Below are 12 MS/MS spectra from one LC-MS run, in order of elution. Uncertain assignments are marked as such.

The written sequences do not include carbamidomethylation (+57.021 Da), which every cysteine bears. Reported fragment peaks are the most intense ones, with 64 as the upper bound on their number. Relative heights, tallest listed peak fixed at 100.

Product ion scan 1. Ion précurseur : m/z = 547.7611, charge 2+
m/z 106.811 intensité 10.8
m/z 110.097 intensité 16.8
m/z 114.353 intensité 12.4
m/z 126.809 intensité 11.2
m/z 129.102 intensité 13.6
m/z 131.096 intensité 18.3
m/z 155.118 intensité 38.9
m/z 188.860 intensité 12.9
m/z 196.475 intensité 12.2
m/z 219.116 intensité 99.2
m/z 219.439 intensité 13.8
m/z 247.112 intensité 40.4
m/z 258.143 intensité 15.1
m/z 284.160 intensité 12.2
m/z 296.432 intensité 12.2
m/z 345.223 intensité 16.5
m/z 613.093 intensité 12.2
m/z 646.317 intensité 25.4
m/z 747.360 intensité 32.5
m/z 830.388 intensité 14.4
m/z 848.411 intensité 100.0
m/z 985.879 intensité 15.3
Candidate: M(ox)VTTGEDVAR
Confidence: good
Modified residues: oxidation on M1
Source protein: Uncharacterized protein (LOC112276819, A9SPQ2)
Neutral mass: 1093.508 Da
Fragment annotation:
219.116 a2
247.112 b2
284.160 b3-CH4SO
345.223 y3
646.317 y6
747.360 y7
830.388 y8-H2O
848.411 y8

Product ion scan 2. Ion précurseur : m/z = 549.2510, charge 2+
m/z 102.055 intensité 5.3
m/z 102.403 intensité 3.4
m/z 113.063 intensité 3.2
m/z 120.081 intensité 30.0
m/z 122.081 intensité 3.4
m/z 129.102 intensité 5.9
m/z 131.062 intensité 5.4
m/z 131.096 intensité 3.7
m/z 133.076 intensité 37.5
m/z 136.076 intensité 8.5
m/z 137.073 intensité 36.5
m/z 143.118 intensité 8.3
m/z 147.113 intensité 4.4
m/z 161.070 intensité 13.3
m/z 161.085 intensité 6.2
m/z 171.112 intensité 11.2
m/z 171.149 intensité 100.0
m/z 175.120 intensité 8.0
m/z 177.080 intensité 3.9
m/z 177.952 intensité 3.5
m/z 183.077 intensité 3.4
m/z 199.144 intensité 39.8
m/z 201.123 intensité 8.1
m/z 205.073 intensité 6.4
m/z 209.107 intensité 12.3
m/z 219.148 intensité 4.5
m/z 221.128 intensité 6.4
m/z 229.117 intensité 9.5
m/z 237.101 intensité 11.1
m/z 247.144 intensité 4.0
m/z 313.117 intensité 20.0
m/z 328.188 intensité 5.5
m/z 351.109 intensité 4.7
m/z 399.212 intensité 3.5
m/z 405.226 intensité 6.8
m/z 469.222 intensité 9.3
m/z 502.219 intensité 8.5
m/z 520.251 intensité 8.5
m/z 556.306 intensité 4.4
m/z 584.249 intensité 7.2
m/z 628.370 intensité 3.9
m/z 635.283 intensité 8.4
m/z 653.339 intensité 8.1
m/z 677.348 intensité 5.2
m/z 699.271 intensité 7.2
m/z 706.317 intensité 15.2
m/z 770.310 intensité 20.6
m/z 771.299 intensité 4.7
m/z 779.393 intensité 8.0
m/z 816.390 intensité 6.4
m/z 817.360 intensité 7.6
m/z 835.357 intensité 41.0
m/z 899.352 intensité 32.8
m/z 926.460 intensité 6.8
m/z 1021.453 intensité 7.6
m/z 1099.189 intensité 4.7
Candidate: VVEADDFM(ox)R
Confidence: firm
Modified residues: oxidation on M8
Neutral mass: 1096.487 Da
Fragment annotation:
102.055 imm E
120.081 imm F
171.149 a2
175.120 y1
199.144 b2
328.188 b3
405.226 y3-CH4SO
469.222 y3
520.251 y4-CH4SO
584.249 y4
699.271 y5
706.317 y6-CH4SO
770.310 y6
835.357 y7-CH4SO
899.352 y7

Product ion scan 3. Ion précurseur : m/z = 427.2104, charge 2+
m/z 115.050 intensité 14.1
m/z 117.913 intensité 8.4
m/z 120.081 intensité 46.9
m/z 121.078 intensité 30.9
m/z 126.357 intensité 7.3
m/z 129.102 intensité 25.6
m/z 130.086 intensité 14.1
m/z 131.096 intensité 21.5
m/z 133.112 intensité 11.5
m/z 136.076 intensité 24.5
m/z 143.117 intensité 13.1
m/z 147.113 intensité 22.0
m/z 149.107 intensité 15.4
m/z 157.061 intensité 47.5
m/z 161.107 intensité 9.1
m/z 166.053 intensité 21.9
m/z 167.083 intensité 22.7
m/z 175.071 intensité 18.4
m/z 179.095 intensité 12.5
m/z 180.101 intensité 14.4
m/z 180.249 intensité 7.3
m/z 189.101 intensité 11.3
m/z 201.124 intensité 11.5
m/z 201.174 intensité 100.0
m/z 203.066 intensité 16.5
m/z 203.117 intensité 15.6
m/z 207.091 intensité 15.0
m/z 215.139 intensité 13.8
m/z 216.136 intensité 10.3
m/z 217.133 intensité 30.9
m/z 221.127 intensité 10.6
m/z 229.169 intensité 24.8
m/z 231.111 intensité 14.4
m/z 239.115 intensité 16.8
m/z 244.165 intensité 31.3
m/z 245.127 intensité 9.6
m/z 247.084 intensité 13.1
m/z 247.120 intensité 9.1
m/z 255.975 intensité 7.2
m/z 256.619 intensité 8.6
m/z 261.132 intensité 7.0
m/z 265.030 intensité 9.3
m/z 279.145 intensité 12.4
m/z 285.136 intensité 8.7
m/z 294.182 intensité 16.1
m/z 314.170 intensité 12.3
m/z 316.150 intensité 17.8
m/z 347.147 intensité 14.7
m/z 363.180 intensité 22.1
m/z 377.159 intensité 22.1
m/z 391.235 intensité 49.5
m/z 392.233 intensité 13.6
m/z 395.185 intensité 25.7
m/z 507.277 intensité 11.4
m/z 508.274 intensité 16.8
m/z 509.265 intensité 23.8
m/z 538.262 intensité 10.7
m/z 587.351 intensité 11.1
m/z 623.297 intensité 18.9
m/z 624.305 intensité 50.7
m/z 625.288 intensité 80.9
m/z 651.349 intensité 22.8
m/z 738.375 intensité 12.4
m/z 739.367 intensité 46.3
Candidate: SDLM(ox)PFK
Confidence: firm
Modified residues: oxidation on M4
Source protein: Peptidase S9 prolyl oligopeptidase catalytic domain-containing protein (LOC112273389, A0A2K1IUG0)
Neutral mass: 852.406 Da
Fragment annotation:
120.081 imm F
129.102 y1-H2O
130.086 y1-NH3
147.113 y1
175.071 a2
203.066 b2
294.182 y2
316.150 b3
391.235 y3
538.262 y4
587.351 y5-CH4SO
651.349 y5

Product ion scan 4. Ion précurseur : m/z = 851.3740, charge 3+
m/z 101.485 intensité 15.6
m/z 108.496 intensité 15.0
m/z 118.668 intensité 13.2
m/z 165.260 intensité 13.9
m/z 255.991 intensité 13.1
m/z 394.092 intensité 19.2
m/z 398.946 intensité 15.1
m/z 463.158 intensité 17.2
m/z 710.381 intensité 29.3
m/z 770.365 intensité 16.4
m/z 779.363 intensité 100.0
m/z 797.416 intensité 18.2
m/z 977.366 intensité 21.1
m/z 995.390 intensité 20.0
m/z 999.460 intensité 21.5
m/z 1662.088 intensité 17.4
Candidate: M(ox)YQGGAGGEGAPPSYGGSDSPPSGAGPK
Confidence: tentative
Neutral mass: 2551.100 Da
Fragment annotation:
710.381 y8
770.365 y17-H2O^2+
779.363 y17^2+
797.416 y9
995.390 b11

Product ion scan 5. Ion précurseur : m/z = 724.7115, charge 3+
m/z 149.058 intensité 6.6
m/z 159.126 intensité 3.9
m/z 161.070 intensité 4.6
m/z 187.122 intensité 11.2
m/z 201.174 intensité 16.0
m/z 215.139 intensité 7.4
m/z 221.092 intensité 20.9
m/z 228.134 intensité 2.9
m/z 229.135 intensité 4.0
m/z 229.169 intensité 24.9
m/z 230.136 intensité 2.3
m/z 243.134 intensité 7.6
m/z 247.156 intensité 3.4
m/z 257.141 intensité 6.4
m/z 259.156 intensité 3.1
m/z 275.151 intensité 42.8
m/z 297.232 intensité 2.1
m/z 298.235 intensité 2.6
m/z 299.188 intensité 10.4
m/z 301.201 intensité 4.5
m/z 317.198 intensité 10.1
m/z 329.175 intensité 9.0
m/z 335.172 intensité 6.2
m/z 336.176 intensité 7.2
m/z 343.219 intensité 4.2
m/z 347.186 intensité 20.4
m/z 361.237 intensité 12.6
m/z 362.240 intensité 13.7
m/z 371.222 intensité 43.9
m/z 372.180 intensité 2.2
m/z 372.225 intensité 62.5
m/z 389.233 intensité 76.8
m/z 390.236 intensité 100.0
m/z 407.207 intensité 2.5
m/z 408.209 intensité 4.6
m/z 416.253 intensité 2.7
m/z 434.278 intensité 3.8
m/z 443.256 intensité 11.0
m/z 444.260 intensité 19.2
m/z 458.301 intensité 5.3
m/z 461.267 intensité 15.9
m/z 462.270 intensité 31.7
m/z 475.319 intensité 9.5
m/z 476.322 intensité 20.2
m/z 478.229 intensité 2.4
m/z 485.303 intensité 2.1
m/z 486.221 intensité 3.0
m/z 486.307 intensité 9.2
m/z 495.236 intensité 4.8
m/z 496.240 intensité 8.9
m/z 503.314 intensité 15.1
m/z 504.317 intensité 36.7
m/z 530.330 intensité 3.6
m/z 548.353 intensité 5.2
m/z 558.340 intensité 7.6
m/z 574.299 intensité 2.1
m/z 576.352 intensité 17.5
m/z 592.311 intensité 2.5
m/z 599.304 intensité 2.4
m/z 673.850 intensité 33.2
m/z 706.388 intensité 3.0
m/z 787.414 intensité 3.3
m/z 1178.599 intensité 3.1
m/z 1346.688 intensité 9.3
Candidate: LEENLGAVPAGSTTDSEVVKR
Confidence: good
Modified residues: none
Source protein: Endoplasmin homolog (LOC112291538, A9SVT7)
Neutral mass: 2171.113 Da
Fragment annotation:
215.139 a2
243.134 b2
372.180 b3
486.221 b4
599.304 b5
673.850 y13^2+
787.414 y16^2+
1178.599 y11
1346.688 y13

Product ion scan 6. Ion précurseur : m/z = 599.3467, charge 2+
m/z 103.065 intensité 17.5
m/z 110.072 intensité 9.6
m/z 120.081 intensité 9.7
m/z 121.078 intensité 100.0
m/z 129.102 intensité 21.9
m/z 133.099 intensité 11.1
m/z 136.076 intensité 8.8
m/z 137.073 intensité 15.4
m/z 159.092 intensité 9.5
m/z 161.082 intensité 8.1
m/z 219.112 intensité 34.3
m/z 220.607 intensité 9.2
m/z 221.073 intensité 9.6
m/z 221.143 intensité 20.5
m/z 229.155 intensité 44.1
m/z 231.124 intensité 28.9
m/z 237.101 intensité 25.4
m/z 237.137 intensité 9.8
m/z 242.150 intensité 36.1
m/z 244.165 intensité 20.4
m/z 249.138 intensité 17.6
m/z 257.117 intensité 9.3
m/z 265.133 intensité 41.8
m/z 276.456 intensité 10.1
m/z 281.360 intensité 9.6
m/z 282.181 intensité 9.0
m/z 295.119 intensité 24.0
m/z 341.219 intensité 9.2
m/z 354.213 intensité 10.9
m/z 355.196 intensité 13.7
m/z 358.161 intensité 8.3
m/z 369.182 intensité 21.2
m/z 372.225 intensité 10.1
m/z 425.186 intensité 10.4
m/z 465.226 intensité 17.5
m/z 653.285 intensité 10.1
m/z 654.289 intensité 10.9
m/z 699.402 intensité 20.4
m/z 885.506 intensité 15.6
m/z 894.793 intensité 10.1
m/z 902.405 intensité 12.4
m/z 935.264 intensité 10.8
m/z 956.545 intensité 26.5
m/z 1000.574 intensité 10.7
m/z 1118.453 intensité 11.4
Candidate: AGIASVDVIQPK
Confidence: good
Modified residues: none
Neutral mass: 1196.679 Da
Fragment annotation:
129.102 y1-H2O
242.150 b3
244.165 y2
354.213 y3-H2O
355.196 y3-NH3
372.225 y3
699.402 y6
885.506 y8
956.545 y9

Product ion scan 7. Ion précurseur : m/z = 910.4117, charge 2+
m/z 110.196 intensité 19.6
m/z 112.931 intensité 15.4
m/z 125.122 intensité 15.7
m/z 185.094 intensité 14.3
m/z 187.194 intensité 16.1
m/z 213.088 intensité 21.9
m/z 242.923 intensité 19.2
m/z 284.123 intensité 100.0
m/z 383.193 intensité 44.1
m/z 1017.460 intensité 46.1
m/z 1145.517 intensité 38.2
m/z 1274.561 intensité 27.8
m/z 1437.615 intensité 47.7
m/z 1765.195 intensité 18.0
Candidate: DPAVYEQPEEFNPER
Confidence: good
Modified residues: none
Source protein: Cytochrome P450 (LOC112274259, A9TW51)
Neutral mass: 1818.809 Da
Fragment annotation:
185.094 a2
213.088 b2
284.123 b3
383.193 b4
1017.460 y8
1145.517 y9
1274.561 y10
1437.615 y11

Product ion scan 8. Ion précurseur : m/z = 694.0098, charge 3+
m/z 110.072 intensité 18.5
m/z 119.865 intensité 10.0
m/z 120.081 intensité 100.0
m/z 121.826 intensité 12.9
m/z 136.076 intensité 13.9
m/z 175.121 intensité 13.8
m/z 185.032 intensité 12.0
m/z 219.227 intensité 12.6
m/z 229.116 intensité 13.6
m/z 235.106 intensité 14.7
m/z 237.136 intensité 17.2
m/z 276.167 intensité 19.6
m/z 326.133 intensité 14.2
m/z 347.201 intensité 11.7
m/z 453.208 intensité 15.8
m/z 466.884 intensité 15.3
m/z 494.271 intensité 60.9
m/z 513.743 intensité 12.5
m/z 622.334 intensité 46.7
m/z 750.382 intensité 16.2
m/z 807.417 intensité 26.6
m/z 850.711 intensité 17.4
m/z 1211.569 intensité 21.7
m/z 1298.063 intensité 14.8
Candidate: GSFDIIHVTDSTGQQFATR
Confidence: good
Modified residues: none
Neutral mass: 2079.008 Da
Fragment annotation:
110.072 imm H
120.081 imm F
175.121 y1
237.136 int HV
276.167 y2
347.201 y3
453.208 int HVTD
494.271 y4
622.334 y5
750.382 y6
807.417 y7
1211.569 y11

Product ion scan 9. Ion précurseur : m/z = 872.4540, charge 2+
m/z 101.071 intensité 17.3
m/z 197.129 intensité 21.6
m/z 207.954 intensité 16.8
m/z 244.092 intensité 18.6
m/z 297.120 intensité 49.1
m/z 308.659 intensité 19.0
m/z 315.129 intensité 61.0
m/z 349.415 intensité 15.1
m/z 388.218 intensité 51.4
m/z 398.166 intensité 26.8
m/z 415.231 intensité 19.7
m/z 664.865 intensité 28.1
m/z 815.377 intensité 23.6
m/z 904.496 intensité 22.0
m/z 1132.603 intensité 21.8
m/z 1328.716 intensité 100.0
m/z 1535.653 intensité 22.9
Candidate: ENATPVEVFQQIGPSK
Confidence: good
Modified residues: none
Source protein: Thioredoxin domain-containing protein (LOC112275382, A0A2K1ILR2)
Neutral mass: 1742.893 Da
Fragment annotation:
101.071 imm Q
197.129 int PV
244.092 b2
297.120 b3-H2O
315.129 b3
388.218 y4
398.166 b4-H2O
664.865 y12^2+
904.496 y8
1132.603 y10
1328.716 y12

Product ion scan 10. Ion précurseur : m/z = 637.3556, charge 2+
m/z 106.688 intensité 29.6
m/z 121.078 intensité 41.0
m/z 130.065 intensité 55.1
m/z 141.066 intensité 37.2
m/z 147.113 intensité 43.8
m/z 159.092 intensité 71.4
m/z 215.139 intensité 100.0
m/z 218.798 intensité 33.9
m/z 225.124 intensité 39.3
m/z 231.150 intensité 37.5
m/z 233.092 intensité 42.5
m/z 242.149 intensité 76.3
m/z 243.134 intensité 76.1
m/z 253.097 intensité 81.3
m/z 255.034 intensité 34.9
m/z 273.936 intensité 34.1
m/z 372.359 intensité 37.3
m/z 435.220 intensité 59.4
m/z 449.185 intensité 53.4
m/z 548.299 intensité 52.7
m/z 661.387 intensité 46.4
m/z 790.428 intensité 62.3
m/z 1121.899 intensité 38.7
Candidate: ELLQELISNSK
Confidence: firm
Modified residues: none
Neutral mass: 1272.697 Da
Fragment annotation:
147.113 y1
215.139 a2
225.124 b2-H2O
242.149 int LQ
243.134 b2
435.220 y4
548.299 y5
661.387 y6
790.428 y7

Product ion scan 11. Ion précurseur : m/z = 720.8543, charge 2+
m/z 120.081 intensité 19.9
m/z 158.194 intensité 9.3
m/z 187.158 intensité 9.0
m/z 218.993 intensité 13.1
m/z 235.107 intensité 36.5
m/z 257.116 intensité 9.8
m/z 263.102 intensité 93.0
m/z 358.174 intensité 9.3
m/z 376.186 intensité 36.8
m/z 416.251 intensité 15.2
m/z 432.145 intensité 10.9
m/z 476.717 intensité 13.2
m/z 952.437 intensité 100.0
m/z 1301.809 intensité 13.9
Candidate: DFLLPSDEYSVR
Confidence: good
Modified residues: none
Source protein: Uncharacterized protein (LOC112292842, A0A2K1JBD0)
Neutral mass: 1439.694 Da
Fragment annotation:
120.081 imm F
235.107 a2
263.102 b2
358.174 b3-H2O
376.186 b3
476.717 y8^2+
952.437 y8

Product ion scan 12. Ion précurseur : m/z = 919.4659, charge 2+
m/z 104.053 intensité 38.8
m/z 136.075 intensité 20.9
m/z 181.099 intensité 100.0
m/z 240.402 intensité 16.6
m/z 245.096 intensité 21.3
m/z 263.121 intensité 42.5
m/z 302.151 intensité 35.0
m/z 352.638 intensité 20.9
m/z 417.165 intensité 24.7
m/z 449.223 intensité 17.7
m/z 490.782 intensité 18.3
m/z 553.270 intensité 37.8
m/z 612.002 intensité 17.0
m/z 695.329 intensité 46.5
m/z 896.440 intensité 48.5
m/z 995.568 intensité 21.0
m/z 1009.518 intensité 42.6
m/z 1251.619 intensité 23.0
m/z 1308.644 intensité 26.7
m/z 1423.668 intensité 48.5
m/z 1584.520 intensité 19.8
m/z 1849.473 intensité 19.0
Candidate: LGMIDGNQIETISFSGR
Confidence: good
Modified residues: none
Source protein: Formamidopyrimidine-DNA glycosylase catalytic domain-containing protein (LOC112276680, A0A2K1IHH8)
Neutral mass: 1836.917 Da
Fragment annotation:
104.053 imm M
302.151 b3
553.270 y5
896.440 y8
1009.518 y9
1251.619 y11
1308.644 y12
1423.668 y13

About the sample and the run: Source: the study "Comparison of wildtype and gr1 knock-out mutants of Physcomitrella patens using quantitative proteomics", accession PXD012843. The origin of the sample is Physcomitrium patens. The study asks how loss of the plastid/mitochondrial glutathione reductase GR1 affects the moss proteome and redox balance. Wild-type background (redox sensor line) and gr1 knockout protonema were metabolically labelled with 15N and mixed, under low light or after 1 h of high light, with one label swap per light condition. 15N metabolic labelling of protonema, mill homogenisation, SDS extraction, FASP tryptic digestion; nanoLC C18 50 cm gradient on Q Exactive Plus, positive mode, top-12 HCD data-dependent acquisition. Conditions of this sample: material: protonema; treatment: low light; mixed genotypes: wild type background (plastid roGFP2 sensor line) and gr1 knockout. The enzyme used for digestion was trypsin. Precursors were fragmented using HCD.